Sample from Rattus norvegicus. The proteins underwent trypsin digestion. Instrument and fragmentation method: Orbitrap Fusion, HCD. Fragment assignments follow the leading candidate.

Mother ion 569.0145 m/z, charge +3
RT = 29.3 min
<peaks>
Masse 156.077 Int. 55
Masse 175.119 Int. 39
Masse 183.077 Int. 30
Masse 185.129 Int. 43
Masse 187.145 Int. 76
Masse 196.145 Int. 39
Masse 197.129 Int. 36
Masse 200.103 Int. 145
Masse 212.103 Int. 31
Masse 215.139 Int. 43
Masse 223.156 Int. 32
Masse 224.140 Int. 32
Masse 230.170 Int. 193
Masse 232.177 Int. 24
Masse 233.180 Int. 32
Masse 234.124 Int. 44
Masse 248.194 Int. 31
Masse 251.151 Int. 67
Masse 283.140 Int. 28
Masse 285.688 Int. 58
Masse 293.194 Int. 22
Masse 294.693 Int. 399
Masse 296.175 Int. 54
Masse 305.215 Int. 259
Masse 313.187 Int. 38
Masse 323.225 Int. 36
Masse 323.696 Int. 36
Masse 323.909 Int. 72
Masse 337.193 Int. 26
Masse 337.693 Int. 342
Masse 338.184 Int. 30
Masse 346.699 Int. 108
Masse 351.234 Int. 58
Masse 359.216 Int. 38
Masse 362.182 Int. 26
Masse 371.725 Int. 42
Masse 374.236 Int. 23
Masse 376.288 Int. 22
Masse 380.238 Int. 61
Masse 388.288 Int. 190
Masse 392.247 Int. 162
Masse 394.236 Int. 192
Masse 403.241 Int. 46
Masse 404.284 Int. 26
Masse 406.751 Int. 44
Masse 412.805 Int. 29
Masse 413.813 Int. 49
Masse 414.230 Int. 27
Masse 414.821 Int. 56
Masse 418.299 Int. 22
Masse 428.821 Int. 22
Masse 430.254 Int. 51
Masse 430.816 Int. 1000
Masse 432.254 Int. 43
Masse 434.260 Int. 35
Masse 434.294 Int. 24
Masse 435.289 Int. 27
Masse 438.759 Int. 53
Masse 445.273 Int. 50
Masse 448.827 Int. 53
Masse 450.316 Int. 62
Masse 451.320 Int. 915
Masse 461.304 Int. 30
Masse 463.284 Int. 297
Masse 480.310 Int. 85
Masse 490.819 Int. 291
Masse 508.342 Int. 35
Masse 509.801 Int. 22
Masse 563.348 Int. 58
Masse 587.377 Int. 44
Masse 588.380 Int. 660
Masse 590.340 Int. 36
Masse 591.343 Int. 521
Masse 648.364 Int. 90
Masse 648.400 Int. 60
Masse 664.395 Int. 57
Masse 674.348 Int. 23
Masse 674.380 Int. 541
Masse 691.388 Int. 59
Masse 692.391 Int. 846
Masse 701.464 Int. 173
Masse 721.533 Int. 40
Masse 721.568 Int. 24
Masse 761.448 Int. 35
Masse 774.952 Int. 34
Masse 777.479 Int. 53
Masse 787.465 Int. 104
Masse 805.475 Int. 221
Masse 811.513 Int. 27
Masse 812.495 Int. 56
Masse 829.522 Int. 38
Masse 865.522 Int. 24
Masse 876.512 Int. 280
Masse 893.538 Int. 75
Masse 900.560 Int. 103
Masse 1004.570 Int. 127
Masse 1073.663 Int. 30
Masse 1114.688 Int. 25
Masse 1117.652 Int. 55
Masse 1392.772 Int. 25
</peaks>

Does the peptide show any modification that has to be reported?
Yes, modified as follows: a TMTpro tag on the N-terminus and a TMTpro tag on K10.

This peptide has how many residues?
Number of residues: 10.

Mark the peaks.
ion	m/z
internal IA	185.13
internal TI-28	187.15
internal TI-18	197.13
internal AQ	200.10
internal TI	215.14
internal LH-28	223.16
internal LH	251.15
y2^2	294.69
cleaved tag	305.22
internal IAQ	313.19
y3^2	351.23
b1	392.25
y4-17^2	406.75
y1-17	434.29
a2	435.29
b2-18	445.27
y1	451.32
b2	463.28
y2	588.38
b3	591.34
a4	664.40
b4-18	674.38
b4	692.39
y3	701.46
a5	777.48
b5-18	787.47
b5	805.48
y4-18	811.51
y4-17	812.50
y4	829.52
b6	876.51
y5	900.56
b7	1004.57
y7	1114.69
b8	1117.65

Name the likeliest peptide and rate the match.
* (tmtpro)-SAQTIAQLHK(tmtpro) (prob. 0.99)

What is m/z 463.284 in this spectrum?
m/z 463.284 represents b2, namely the first 2 residues (SA), charge 1+.

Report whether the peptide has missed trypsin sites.
There are none.

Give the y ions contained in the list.
y1, y2, y3, y4, y5 and y7.

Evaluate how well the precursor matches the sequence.
theoretical_mz=569.0133; error=+2.2 ppm.